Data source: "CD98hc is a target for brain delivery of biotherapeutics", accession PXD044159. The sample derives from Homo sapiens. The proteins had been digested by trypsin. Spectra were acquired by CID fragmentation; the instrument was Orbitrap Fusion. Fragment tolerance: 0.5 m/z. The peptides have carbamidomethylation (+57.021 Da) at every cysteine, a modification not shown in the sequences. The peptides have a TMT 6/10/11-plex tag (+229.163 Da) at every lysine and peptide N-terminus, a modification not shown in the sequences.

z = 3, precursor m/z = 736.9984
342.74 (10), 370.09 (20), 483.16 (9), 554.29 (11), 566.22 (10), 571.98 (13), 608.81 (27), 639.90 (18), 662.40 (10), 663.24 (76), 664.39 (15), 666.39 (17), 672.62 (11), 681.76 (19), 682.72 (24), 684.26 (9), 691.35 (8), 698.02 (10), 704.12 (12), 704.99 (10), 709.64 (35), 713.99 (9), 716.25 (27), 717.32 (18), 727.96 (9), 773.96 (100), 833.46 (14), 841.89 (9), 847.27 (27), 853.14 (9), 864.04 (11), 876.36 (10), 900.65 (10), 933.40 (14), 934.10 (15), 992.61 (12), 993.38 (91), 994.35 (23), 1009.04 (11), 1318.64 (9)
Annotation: 554.29 b3-H2O+, 566.22 y5+, 608.81 y12++ or b9-H2O++, 663.24 y6+, 664.39 y6+ iso1, 681.76 b10++, 716.25 y7-H2O+, 773.96 b12++, 833.46 b5+, 847.27 y8+, 993.38 b6+, 994.35 b6+ iso1, 1009.04 b17-H2O++
Suggested sequence: PNMCTCPSGQIAPSCGSR
Conf.: fairly high, 90%
Could also be: none
PTMs: only the fixed ones
Precursor error: -0.6 ppm
From protein: Fibrillin-1 (FBN1, P35555)
Organism: Homo sapiens
Precursor neutral mass: 2207.973 Da